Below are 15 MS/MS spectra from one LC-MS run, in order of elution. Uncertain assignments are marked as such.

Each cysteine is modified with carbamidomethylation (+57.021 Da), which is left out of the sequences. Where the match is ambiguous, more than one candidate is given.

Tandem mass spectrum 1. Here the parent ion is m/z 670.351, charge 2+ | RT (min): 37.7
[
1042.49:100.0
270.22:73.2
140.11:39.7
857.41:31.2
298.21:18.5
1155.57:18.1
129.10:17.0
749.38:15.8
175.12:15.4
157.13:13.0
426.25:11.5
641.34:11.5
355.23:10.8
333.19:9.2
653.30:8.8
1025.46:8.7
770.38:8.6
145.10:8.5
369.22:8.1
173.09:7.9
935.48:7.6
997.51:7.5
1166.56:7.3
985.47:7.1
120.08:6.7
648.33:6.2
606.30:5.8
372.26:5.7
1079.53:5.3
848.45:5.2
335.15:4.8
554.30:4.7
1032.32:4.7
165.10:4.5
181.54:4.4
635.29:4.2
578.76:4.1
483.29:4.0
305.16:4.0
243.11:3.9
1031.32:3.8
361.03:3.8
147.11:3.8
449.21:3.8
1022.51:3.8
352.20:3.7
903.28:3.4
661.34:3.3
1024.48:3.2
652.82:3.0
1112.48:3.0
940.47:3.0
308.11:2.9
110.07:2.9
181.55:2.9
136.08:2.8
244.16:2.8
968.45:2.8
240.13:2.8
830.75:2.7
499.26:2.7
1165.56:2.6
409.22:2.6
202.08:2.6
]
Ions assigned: 157.13 a1, 175.12 y1, 270.22 a2, 298.21 b2, 352.20 y3-NH3, 355.23 b3, 369.22 y3, 409.22 y4-NH3, 426.25 y4, 449.21 b8-NH3++, 483.29 b4, 554.30 y5, 641.34 y6, 661.34 parent-H2O++, 770.38 y7, 857.41 y8, 968.45 y9-NH3, 985.47 y9, 1024.48 y10-H2O, 1025.46 y10-NH3, 1042.49 y10, 1155.57 y11
Rank 1: K[Propionyl]LGQSESQGPPR [high, 90%]
Elemental formula: C56H94N18O20 | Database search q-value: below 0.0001 | Source protein: 26S proteasome non-ATPase regulatory subunit 9 (PSMD9, O00233) | Protein's organism: Homo sapiens | Neutral mass: 1338.687 Da

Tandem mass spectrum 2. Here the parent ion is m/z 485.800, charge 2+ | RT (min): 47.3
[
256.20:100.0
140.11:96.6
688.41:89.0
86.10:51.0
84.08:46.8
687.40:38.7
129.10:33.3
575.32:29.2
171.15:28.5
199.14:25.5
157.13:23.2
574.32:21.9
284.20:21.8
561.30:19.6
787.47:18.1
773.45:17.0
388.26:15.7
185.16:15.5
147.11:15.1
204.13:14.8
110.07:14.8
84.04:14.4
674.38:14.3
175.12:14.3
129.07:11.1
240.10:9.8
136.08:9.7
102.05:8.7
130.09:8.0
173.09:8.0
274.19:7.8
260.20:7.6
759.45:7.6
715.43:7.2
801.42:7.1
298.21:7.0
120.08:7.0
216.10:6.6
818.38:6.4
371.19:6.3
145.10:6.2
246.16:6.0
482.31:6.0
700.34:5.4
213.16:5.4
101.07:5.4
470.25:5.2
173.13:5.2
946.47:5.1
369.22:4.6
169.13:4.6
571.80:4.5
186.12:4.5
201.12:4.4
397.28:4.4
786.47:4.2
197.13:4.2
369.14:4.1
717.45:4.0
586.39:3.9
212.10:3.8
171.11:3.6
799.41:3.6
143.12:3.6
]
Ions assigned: 84.04 imm(E-H2O), 84.08 imm(K-NH3), 86.10 imm(L/I), 102.05 imm(E), 129.10 y1-H2O, 130.09 y1-NH3, 147.11 y1, 157.13 a1, 186.12 y2-H2O, 204.13 y2, 256.20 a2, 284.20 b2, 371.19 int. GEK[Propionyl], 388.26 y3, 397.28 b3, 574.32 y5, 687.40 y6, 786.47 y7
Rank 1: K[Propionyl]VLGEK[Propionyl]GK [high, 90%]
Elemental formula: C44H79N11O13 | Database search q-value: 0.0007 | Source protein: Pyruvate kinase PKM (PKM, P14618) | Protein's organism: Homo sapiens | Neutral mass: 969.585 Da

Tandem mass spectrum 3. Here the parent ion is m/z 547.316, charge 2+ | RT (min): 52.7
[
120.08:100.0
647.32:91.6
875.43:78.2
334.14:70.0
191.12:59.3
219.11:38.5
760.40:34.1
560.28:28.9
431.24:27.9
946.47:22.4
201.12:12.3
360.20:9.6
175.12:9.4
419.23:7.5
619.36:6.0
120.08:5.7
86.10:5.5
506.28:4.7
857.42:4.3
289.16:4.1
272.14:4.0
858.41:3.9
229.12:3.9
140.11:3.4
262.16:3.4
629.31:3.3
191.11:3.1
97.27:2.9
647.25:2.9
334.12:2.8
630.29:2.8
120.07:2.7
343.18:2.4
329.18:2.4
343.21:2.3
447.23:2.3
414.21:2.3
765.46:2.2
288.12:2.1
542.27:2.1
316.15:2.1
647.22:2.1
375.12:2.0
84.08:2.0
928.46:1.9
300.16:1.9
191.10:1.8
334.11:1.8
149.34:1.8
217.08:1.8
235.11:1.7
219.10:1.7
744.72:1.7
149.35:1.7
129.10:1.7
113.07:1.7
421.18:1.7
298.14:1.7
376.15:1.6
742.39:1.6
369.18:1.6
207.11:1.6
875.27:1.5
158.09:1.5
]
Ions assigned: nothing assigned
Rank 1: unassigned
Neutral mass: 1092.617 Da

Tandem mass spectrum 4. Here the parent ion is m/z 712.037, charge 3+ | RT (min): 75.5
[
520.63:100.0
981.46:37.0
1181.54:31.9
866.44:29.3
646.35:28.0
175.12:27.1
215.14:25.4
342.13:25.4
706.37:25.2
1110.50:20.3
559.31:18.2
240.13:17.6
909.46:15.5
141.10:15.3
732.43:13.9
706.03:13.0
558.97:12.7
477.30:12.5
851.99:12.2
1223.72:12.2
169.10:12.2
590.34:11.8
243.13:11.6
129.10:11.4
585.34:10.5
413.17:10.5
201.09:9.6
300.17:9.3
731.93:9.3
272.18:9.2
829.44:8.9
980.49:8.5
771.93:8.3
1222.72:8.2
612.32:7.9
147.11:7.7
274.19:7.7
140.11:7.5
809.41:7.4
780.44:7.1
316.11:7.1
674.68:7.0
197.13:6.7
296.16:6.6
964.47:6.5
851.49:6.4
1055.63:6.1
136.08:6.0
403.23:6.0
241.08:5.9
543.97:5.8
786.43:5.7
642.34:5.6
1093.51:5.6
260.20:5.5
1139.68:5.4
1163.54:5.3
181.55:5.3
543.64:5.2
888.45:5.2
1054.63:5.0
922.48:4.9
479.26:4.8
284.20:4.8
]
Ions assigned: 175.12 y1, 272.18 a2, 300.17 b2, 477.30 y8++, 558.97 y14+++, 585.34 y5, 590.34 y10++, 612.32 y15+++, 706.03 parent-H2O+++, 706.37 parent-NH3+++, 771.93 y13-NH3++, 780.44 y13++, 829.44 y14-NH3++, 909.46 y15-NH3++, 980.49 b16++
Rank 1: LWCN[Deamidated]SHRPELVRPALER [moderate, 75%]; alternatively none of these [very low, 25%]
Neutral mass: 2133.089 Da

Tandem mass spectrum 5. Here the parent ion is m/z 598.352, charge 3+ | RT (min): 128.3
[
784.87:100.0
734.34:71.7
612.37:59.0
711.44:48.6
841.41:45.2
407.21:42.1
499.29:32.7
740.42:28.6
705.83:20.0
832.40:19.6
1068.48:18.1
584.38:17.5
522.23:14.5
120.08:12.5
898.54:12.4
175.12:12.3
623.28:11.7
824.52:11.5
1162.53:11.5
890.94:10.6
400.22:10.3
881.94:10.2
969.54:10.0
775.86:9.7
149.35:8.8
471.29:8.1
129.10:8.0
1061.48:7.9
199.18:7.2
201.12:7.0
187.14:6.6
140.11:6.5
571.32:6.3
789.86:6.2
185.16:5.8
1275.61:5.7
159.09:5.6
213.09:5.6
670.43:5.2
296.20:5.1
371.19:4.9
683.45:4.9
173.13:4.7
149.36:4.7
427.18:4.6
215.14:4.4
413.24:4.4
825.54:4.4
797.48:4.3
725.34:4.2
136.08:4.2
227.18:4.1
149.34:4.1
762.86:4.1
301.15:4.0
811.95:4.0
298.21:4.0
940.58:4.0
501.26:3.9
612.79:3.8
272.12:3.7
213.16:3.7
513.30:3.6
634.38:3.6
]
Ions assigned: 129.10 y1-H2O, 173.13 a2, 201.12 b2, 296.20 b3-H2O, 584.38 y5, 634.38 y11++, 740.42 y13++, 940.58 y8
Rank 1: ISIPDVDLDLKGPK[Propionyl]VK [very low, 35%]; alternatively none of these [moderate, 65%]
Neutral mass: 1792.034 Da

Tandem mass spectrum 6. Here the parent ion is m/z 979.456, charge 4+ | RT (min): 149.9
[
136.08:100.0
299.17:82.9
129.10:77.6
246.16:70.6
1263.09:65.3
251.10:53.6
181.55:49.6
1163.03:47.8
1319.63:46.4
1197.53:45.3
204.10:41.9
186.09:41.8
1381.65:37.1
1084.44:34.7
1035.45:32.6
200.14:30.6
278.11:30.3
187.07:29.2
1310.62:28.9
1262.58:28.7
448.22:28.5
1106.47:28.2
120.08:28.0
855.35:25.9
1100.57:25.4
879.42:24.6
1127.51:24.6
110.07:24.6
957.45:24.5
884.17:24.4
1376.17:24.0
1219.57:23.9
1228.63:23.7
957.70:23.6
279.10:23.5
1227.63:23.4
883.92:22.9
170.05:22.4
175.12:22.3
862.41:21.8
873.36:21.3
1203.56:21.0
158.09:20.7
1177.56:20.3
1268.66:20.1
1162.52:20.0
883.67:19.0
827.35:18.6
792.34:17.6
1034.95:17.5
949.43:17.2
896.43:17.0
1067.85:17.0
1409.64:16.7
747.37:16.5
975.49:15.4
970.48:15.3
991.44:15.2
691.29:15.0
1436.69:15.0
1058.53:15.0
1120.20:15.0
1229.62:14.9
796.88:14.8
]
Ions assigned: 110.07 imm(H), 120.08 imm(F), 136.08 imm(Y), 186.09 y2-H2O, 187.07 y2-NH3, 204.10 y2, 251.10 a2, 279.10 b2, 691.29 b6, 792.34 b7, 855.35 y17-NH3++, 896.43 b16++, 1084.44 b9, 1197.53 b10, 1203.56 y23++, 1310.62 b11, 1381.65 b12
Rank 1: DYFGAHTYELLAKPGQFIHTN[Deamidated]WTGHGGTVSSSSYNA [low, 60%]; alternatively DYFGAHTYELLAKPGQ[Deamidated]FIHTNWTGHGGTVSSSSYNA [very low, 5%]; alternatively none of these [very low, 35%]
These differ only in where the modification sits.
Neutral mass: 3913.795 Da

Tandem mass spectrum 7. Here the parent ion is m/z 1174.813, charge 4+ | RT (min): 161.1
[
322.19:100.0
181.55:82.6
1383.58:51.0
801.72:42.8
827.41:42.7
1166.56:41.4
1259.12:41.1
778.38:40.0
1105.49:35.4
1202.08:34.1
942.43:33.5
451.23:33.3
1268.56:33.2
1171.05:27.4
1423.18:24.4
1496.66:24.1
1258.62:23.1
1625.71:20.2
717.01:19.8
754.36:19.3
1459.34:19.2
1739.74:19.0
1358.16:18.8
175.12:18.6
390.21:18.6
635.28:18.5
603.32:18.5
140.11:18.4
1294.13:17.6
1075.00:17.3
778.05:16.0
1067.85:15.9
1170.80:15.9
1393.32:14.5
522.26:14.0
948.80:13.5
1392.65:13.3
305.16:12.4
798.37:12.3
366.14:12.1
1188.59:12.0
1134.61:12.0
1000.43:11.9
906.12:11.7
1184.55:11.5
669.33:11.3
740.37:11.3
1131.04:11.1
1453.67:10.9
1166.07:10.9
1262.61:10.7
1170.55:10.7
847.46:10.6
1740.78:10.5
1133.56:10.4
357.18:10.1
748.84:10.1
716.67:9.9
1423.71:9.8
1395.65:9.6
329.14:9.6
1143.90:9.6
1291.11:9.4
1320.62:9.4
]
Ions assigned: 175.12 y1, 305.16 b2-NH3, 322.19 b2, 329.14 int. AQE, 357.18 int. VEQ, 390.21 y3, 451.23 b3, 522.26 b4, 603.32 y5, 669.33 b5, 716.67 b18+++, 717.01 b18+++ isotope, 740.37 y6, 748.84 y12++, 754.36 b19+++, 778.05 b20+++, 778.38 b20+++ isotope, 798.37 b6, 801.72 b21+++, 827.41 y7, 942.43 y8, 948.80 b25+++, 1000.43 b8, 1105.49 y9, 1131.04 b19++, 1166.56 b20++, 1170.55 parent-NH3++++, 1170.80 parent-NH3++++ isotope, 1171.05 parent-NH3++++ 2nd isotope, 1184.55 b10, 1202.08 b21++, 1258.62 b22++, 1259.12 b22++ isotope, 1268.56 y10, 1294.13 b23++, 1358.16 b24++, 1383.58 y11, 1392.65 b12, 1496.66 y12, 1625.71 y13, 1739.74 y14
Rank 1: [Propionyl]-KHEAFESDLAAHQDRVEQIAAIAQELNELDYYDSHNVNTR [low, 50%]; alternatively K[Propionyl]HEAFESDLAAHQDRVEQIAAIAQELNELDYYDSHNVNTR [low, 40%]
These differ only in where the modification sits.
Source protein: Alpha-actinin-4 (ACTN4, O43707) | Protein's organism: Homo sapiens | Neutral mass: 4695.223 Da

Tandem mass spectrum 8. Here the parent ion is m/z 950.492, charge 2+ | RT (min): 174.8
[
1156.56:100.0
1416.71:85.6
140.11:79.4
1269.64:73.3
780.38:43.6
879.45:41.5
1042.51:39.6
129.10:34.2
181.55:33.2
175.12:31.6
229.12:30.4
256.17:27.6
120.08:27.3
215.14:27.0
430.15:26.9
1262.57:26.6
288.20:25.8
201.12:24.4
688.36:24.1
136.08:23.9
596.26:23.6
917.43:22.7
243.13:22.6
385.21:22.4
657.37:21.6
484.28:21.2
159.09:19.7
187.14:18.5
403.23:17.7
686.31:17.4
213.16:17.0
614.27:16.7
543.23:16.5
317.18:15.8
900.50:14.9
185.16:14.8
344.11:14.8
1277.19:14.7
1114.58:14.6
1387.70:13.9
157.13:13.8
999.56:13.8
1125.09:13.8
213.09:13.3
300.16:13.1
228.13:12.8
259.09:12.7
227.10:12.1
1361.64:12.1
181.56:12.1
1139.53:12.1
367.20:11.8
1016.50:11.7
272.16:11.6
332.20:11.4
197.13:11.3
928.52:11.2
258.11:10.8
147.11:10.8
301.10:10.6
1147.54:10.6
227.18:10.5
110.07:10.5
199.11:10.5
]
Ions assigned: 120.08 imm(F), 136.08 imm(Y), 175.12 y1, 201.12 a2, 228.13 int. IN, 229.12 b2, 256.17 int. AK[Propionyl], 272.16 a3, 300.16 b3, 332.20 int. K[Propionyl]F, 367.20 int. EAK[Propionyl]-H2O, 385.21 int. EAK[Propionyl], 403.23 int. AK[Propionyl]F, 484.28 b4, 596.26 y4, 780.38 y5, 879.45 y6, 1042.51 y7, 1139.53 y8-NH3, 1156.56 y8, 1269.64 y9, 1416.71 y10
Rank 1: VEAK[Propionyl]FINYVK[Propionyl]NCFR [high, 90%]
Elemental formula: C88H134N22O23S | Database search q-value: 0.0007 | Source protein: Nucleophosmin (NPM1, P06748) | Protein's organism: Homo sapiens | Neutral mass: 1898.969 Da

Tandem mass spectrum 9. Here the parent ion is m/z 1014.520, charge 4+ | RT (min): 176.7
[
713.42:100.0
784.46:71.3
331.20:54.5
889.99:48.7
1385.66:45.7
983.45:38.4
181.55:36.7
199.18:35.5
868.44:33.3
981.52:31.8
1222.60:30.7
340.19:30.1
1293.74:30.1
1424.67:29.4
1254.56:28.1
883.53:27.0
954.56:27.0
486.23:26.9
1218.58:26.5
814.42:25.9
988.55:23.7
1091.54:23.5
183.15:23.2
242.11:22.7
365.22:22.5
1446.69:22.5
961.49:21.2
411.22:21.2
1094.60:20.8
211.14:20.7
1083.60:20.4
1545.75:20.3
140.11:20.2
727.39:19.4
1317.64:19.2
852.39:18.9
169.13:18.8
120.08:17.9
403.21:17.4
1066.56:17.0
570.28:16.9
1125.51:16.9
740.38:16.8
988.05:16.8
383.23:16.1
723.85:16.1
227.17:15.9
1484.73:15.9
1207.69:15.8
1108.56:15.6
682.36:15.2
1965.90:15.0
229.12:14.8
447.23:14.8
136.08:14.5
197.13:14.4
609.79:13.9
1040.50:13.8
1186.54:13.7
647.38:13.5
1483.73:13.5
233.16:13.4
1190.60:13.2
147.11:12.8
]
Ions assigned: 120.08 imm(F), 136.08 imm(Y), 147.11 y1, 233.16 a2, 242.11 int. PGS, 331.20 y3, 340.19 int. PLE, 365.22 int. PTK[Propionyl]-H2O, 383.23 int. PTK[Propionyl], 411.22 int. PLEA, 486.23 int. PGSPF, 609.79 b10++, 647.38 y12++, 713.42 y6, 723.85 b12++, 784.46 y7, 883.53 y8, 889.99 y17++, 954.56 y9, 988.05 y19++, 988.55 y19++ isotope, 1083.60 y10, 1218.58 b10, 1293.74 y12, 1317.64 b11, 1446.69 b12, 1545.75 b13
Rank 1: FLPREEGPYEVEVTYDGVPVPGSPFPLEAVAPTK[Propionyl]PSK [low, 40%]; alternatively none of these [low, 60%]
Neutral mass: 4054.051 Da

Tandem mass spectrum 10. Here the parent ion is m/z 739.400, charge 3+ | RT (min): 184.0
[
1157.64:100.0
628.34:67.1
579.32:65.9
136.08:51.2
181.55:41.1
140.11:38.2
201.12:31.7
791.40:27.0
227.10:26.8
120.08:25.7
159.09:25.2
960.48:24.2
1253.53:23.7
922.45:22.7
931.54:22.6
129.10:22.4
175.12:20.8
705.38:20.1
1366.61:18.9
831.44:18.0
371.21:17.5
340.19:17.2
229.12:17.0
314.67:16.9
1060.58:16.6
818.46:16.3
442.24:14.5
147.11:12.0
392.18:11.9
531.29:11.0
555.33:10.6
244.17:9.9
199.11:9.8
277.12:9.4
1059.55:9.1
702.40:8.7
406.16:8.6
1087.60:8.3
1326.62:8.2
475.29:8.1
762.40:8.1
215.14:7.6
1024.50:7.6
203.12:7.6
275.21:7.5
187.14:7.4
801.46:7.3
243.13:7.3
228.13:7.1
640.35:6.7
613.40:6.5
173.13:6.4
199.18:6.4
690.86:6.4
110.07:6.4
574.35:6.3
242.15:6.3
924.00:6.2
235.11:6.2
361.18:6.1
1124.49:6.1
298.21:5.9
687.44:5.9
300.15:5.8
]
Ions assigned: 120.08 imm(F), 129.10 y1-H2O, 147.11 y1, 159.09 imm(W), 275.21 y2, 340.19 int. PEL, 371.21 b2, 406.16 int. FEE, 442.24 b3, 475.29 y4, 555.33 b4, 579.32 y10++, 690.86 b11-H2O++, 702.40 b5, 705.38 y6, 818.46 y7, 831.44 b6, 931.54 y8, 960.48 b7, 1059.55 b8, 1060.58 y9, 1157.64 y10
Rank 1: WK[Propionyl]ALFEEVPELLTEAEKK [low, 55%]; alternatively none of these [low, 45%]
Neutral mass: 2215.178 Da

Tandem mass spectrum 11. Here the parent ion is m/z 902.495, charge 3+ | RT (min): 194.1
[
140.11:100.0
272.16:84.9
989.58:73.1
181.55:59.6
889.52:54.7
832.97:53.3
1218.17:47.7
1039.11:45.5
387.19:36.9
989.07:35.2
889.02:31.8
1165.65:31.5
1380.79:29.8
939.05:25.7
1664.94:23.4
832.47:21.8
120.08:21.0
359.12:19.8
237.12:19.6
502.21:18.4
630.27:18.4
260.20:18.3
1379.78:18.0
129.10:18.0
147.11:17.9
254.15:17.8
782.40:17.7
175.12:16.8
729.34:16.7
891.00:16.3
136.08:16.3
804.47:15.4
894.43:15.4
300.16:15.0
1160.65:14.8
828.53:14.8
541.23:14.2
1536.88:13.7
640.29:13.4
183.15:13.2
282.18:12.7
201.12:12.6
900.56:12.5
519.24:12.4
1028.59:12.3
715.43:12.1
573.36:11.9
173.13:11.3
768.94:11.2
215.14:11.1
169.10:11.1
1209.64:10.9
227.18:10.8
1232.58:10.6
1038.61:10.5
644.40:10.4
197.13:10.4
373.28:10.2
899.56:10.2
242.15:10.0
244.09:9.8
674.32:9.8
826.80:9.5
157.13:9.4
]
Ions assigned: 129.10 y1-H2O, 147.11 y1, 242.15 int. IGA, 254.15 b2-H2O, 260.20 y2, 272.16 b2, 359.12 int. DDQ, 373.28 y3, 387.19 b3, 502.21 b4, 573.36 y5, 630.27 b5, 644.40 y6, 715.43 y7, 729.34 b6, 828.53 y8, 832.47 y17++, 889.02 y18++, 889.52 y18++ isotope, 899.56 y9, 989.07 y20++, 989.58 y20++ isotope, 1028.59 y10, 1038.61 y21++, 1165.65 y11, 1379.78 y13, 1380.79 y13 isotope
Rank 1: SK[Propionyl]DDQVTVIGAGVTLHEALAAAELLK [high, 90%]
Elemental formula: C119H201N31O40 | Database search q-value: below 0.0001 | Source protein: Transketolase (TKT, P29401) | Protein's organism: Homo sapiens | Neutral mass: 2704.463 Da

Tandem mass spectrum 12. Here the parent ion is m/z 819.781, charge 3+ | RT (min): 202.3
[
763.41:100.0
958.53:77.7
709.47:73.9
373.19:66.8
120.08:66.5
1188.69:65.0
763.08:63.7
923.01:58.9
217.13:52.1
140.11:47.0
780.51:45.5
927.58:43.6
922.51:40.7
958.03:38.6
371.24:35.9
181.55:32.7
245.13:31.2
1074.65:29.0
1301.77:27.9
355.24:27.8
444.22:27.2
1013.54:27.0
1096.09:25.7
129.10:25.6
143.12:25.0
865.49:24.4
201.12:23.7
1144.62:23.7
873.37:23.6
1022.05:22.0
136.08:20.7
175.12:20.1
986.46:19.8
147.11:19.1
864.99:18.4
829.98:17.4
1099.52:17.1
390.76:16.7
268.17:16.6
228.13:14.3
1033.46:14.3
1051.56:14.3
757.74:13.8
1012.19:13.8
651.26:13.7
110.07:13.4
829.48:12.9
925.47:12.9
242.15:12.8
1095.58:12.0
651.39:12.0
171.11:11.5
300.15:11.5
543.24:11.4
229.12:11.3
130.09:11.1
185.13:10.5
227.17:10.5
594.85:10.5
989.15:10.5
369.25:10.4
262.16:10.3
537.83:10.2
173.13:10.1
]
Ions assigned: 120.08 imm(F), 143.12 a2, 171.11 b2, 175.12 y1, 201.12 int. DI-CO, 217.13 int. PF-CO, 227.17 int. II, 228.13 int. IN, 229.12 int. DI, 245.13 int. PF, 268.17 b3, 355.24 y6++, 371.24 y3, 373.19 int. PFQ, 390.76 y7++, 444.22 int. PFQA, 537.83 y9++, 594.85 y10++, 651.39 y11++, 709.47 y6, 763.08 y20+++, 763.41 y20+++ isotope, 780.51 y7, 829.48 y14++, 829.98 y14++ isotope, 864.99 y15++, 865.49 y15++ isotope, 922.51 y16++, 923.01 y16++ isotope, 927.58 y8, 958.03 y17++, 958.53 y17++ isotope, 1013.54 y18-NH3++, 1022.05 y18++, 1074.65 y9, 1095.58 y19++, 1096.09 y19++ isotope, 1188.69 y10, 1301.77 y11
Rank 1: GLPFQAN[Deamidated]AQDIINFFAPLKPVR [very high, 98%]
Elemental formula: C116H177N29O30 | Source protein: G-rich sequence factor 1 (GRSF1, Q12849) | Protein's organism: Homo sapiens | Neutral mass: 2456.321 Da

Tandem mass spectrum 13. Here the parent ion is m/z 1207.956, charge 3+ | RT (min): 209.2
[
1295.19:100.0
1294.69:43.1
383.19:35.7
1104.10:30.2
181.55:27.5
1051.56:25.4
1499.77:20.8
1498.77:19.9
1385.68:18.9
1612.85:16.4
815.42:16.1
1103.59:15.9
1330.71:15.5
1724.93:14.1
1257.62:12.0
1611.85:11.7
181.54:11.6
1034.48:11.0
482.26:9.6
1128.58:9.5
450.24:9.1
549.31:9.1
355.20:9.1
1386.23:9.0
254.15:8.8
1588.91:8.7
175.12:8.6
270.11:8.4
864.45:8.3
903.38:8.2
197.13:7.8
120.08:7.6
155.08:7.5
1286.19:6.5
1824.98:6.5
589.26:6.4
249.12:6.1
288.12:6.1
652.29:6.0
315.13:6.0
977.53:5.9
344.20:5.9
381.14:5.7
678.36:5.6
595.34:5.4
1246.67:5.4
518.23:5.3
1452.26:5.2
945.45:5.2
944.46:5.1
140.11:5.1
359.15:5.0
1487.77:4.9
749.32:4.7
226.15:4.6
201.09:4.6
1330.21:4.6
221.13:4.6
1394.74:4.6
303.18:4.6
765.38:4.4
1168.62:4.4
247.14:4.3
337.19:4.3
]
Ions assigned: 120.08 imm(F), 175.12 y1, 197.13 b2-H2O, 254.15 int. PGV, 270.11 int. PGD, 288.12 int. TGE, 303.18 y2, 315.13 int. ADQ, 344.20 b3-H2O, 359.15 int. TGEA, 383.19 int. PGVE, 450.24 y3, 482.26 int. PGDIV, 549.31 y4, 595.34 int. PGDIVL, 678.36 y5, 815.42 y6, 944.46 y7, 1034.48 b10, 1103.59 y18++, 1104.10 y18++ isotope, 1128.58 y8, 1257.62 y9, 1286.19 y22-NH3++, 1294.69 y22++, 1295.19 y22++ isotope, 1330.21 y23++, 1385.68 y10, 1498.77 y11, 1499.77 y11 isotope, 1611.85 y12, 1612.85 y12 isotope, 1724.93 y13
Rank 1: ITFTGEADQAPGVEPGDIVLLLQEK[Propionyl]EHEVFQR [high, 90%]
Elemental formula: C162H253N41O53 | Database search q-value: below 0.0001 | Source protein: DnaJ homolog subfamily A member 2 (DNAJA2, O60884) | Protein's organism: Homo sapiens | Neutral mass: 3620.846 Da

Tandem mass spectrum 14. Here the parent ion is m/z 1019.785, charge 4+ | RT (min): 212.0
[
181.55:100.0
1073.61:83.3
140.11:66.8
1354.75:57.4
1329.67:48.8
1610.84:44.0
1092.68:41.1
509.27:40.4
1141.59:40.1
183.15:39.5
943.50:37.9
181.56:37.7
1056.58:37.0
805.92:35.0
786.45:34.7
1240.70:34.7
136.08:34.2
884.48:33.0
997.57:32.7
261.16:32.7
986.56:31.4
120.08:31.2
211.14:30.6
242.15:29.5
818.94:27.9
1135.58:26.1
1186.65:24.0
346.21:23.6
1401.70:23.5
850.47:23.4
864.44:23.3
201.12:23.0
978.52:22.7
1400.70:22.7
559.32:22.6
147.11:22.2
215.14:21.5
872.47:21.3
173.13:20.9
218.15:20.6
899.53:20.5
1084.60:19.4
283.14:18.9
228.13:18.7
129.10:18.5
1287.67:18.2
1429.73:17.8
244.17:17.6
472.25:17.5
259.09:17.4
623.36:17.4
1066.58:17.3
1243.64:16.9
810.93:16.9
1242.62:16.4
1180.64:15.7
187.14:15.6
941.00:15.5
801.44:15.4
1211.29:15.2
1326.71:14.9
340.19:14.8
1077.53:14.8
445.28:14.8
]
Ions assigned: 120.08 imm(F), 129.10 y1-H2O, 136.08 imm(Y), 147.11 y1, 183.15 int. IP-CO, 201.12 y2-NH3, 211.14 int. IP, 218.15 y2, 228.13 int. NL, 259.09 int. EE, 283.14 int. PNA, 340.19 int. EPL, 346.21 y3, 472.25 b9++, 509.27 y4, 805.92 y14++, 818.94 b15++, 850.47 y7, 872.47 b8, 941.00 b17++, 943.50 b9, 978.52 y8, 1056.58 b10, 1141.59 y9, 1240.70 b11, 1329.67 y11, 1354.75 b12, 1400.70 y12, 1401.70 y12 isotope, 1610.84 y14
Rank 1: RIPADTFAALK[Propionyl]NPNAMLVNLEEPLASTYQDILYQAK selected as M+1 [high, 85%]; alternatively none of these [very low, 15%]
Elemental formula: C184H292N46O56S | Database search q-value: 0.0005 | Source protein: Ras GTPase-activating-like protein IQGAP1 (IQGAP1, P46940) | Protein's organism: Homo sapiens | Neutral mass: 4075.111 Da (M+1 peak)

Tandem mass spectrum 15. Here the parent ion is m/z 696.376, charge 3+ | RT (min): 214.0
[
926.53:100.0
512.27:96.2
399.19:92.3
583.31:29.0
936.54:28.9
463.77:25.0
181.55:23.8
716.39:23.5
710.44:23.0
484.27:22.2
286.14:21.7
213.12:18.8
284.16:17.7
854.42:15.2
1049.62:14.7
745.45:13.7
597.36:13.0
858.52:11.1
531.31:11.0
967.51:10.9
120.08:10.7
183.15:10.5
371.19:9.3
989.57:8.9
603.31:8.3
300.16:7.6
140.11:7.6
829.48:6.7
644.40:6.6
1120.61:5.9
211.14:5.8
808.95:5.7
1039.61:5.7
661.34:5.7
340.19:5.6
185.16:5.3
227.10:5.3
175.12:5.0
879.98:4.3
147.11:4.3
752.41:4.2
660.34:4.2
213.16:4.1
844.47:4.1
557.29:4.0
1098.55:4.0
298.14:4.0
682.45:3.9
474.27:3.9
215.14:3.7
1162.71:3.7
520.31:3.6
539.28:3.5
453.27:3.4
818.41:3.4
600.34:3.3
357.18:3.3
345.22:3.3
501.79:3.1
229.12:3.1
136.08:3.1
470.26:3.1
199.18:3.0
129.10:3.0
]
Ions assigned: 129.10 y1-H2O, 147.11 y1, 357.18 b3, 470.26 b4, 531.31 y5, 539.28 b5-H2O, 557.29 b5, 644.40 y6, 745.45 y7, 854.42 b8, 858.52 y8, 967.51 b9, 989.57 y9, 1098.55 b10, 1120.61 y10
Rank 1: K[Propionyl]GDLSPAELMMLTIGDVIK [low, 40%]; alternatively none of these [low, 60%]
Neutral mass: 2086.106 Da

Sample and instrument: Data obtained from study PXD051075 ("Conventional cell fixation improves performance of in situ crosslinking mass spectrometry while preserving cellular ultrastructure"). Organisms in this study: Escherichia coli and Homo sapiens. Sample details: strain: A549; material: cells; treatment: no fixation; dose: 1 mM labeling reagent; time: 30 min labeling; medium: Ham's F-12K with 10% FBS. The protease here was trypsin. Spectra were recorded on Orbitrap Eclipse using HCD fragmentation.